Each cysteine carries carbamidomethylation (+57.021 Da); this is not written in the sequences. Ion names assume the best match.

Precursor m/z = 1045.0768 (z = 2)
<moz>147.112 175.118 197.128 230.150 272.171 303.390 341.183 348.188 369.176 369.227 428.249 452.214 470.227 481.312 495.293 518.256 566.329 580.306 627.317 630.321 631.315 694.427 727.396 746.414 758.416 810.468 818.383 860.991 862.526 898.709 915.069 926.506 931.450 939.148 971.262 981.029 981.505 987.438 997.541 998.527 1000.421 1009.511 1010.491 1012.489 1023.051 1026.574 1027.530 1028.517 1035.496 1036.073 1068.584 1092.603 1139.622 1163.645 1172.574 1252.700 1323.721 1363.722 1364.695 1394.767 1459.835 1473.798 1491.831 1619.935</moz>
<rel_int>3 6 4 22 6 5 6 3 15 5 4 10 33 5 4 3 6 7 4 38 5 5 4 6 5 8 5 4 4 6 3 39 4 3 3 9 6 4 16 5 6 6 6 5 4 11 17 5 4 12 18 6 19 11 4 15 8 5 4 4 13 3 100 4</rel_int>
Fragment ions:
y1 +K 147.112
y4 +GGS 348.188
y8 630.321
y9 +K 758.416
y11 +PA 926.506
y12 +A 997.541
y13 +A 1068.584
y14 +A 1139.622
y15 +L 1252.700
y16 +A 1323.721
y17 +A 1394.767
y18 +P 1491.831
y18^2+ 746.414
y19 +K 1619.935
y19^2+ 810.468
y20^2+ +T 860.991
b4 369.176
b5 +T 470.227
b12 1092.603
b13 +A 1163.645
b16 +PAK 1459.835
y18-18 1473.798
b5-18 452.214
b6-18 580.306
a4 341.183
parent-18^2+ 1036.073
internal TK 230.150
internal PAALAA 495.293
Assignment: TN(-nh3)GLTKPAALAAAPAKPGGAGGSK
Conf.: moderate
Observed mass: 2088.139 Da

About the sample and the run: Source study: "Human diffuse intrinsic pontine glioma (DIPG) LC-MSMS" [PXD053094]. Sample from Homo sapiens. The sample: material: anti-Flag immunoprecipitate from whole-cell lysate; extract: Flag affinity pull-down, SDS-PAGE gel bands. Digestion enzyme: trypsin. Run on Q Exactive HF, fragmented with HCD.